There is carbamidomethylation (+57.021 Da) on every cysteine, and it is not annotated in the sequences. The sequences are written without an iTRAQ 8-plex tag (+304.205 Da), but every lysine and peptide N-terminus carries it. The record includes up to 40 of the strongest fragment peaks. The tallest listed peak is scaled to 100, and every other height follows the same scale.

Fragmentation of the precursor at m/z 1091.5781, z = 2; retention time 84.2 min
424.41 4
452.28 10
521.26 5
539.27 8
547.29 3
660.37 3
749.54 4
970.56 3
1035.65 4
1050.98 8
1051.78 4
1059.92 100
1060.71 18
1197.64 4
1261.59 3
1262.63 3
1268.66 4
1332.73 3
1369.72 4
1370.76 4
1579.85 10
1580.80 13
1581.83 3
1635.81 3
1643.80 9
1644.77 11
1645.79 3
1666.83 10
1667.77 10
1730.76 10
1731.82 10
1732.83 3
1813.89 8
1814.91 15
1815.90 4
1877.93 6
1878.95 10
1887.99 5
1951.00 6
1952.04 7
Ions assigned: y(5) 547.29, y(6) 660.37, y(11) 1261.59, y(12) 1332.73, y(15) 1643.80, y(16) 1730.76, b(1) 452.28, b(2) 539.27, b(4) 749.54, b(7) 1035.65, b(12) 1635.81, b(15) 1951.00, b(2)-H2O 521.26, a(1) 424.41, y(11)+i 1262.63, y(15)+i 1644.77, y(16)+i 1731.82, b(15)+i 1952.04
Rank 1: FSPLTANLM(ox)NLLAEN(deam)GR
Estimated probability: 0.95
Monoisotopic mass: 2181.1407 Da; Precursor neutral mass: 2181.142 Da; Order taken from the database: P3-L4, L8-L11, A13-N15, G16-R17

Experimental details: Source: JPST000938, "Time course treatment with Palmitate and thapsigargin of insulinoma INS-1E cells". The sample material stems from Rattus rattus. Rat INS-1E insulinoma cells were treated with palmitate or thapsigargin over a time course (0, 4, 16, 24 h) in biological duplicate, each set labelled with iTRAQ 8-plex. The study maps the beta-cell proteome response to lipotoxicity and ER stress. Sample conditions: material: INS-1E insulinoma cells; strain: INS-1E. The protein sample was treated with trypsin for digestion. Instrument: LTQ Orbitrap Velos, CID. Low-resolution MS/MS; allow 0.5 m/z on fragment masses.